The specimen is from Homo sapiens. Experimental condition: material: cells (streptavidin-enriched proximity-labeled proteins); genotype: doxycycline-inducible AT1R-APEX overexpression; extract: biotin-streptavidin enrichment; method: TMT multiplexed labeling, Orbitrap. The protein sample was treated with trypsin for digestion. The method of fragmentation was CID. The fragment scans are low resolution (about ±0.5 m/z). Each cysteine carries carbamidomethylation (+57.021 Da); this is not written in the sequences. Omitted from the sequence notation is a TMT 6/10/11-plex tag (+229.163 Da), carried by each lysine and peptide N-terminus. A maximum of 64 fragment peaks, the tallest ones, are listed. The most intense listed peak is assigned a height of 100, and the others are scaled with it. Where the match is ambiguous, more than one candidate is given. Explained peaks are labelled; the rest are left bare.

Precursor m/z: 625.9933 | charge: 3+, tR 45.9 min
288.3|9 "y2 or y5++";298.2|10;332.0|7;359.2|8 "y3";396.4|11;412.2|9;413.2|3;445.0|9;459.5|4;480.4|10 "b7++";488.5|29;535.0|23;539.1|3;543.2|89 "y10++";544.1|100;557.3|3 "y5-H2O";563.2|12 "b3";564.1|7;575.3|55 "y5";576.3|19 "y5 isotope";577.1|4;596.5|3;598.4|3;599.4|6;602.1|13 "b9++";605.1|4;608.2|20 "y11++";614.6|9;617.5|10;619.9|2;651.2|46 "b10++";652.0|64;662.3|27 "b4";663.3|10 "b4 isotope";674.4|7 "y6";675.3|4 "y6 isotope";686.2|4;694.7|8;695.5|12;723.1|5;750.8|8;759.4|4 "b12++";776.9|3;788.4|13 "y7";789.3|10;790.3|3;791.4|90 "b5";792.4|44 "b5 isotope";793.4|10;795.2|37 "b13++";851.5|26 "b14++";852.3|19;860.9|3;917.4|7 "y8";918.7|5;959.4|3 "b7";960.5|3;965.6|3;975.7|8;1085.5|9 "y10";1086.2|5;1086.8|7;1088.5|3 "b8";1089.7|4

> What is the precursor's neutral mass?
Evaluating 3 × (m/z − 1.00728) gives 1874.958 Da.

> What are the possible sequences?
DFAVEPAENVSEALR (99%)

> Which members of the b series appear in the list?
b3, b4, b5, b7, b8, b9, b10, b12, b13 and b14.